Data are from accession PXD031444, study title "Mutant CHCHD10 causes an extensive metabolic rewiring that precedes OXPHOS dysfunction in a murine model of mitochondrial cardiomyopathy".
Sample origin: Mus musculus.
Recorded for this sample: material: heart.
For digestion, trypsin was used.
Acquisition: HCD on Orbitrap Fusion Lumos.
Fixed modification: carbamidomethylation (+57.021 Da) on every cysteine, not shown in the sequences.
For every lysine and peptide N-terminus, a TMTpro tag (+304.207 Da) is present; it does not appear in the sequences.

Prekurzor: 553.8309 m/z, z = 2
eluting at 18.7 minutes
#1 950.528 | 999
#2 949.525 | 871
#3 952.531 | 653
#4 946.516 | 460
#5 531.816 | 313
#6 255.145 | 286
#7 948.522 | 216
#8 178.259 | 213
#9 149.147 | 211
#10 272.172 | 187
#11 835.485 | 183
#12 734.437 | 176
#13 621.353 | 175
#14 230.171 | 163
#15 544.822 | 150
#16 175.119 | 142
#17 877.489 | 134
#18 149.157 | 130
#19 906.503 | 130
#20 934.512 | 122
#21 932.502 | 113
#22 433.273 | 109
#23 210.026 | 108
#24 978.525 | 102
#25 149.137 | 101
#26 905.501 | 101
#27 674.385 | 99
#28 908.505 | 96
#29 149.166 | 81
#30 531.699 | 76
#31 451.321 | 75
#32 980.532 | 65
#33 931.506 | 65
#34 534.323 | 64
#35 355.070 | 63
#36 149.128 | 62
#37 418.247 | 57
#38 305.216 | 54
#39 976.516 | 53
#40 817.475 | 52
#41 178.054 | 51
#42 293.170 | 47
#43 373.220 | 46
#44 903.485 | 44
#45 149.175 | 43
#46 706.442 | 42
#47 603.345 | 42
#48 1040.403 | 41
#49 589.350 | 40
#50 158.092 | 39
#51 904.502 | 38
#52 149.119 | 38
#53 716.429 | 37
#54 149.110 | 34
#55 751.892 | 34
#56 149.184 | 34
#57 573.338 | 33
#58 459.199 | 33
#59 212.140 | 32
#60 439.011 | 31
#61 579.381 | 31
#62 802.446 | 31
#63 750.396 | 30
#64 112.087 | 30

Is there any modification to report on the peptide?
No modification to report.

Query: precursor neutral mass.
Evaluating 2 × (m/z − 1.00728) gives 1105.647 Da.

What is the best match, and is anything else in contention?
QTSLTPR (confidence 99%)

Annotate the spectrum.
255.15 = y2-17, 272.17 = y2, 835.49 = b5, 734.44 = b4, 621.35 = b3, 544.82 = precursor-18^2, 175.12 = y1, 433.27 = b1, 674.39 = y6, 534.32 = b2, 305.22 = intact tag, 817.48 = b5-18, 373.22 = y3, 706.44 = a4, 603.35 = b3-18, 158.09 = y1-17, 716.43 = b4-18, 573.34 = y5, 112.09 = immonium R-17

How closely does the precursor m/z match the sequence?
Theoretical m/z = 553.8281, thus error = +5.1 ppm.

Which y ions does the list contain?
y1, y2, y3, y5 and y6.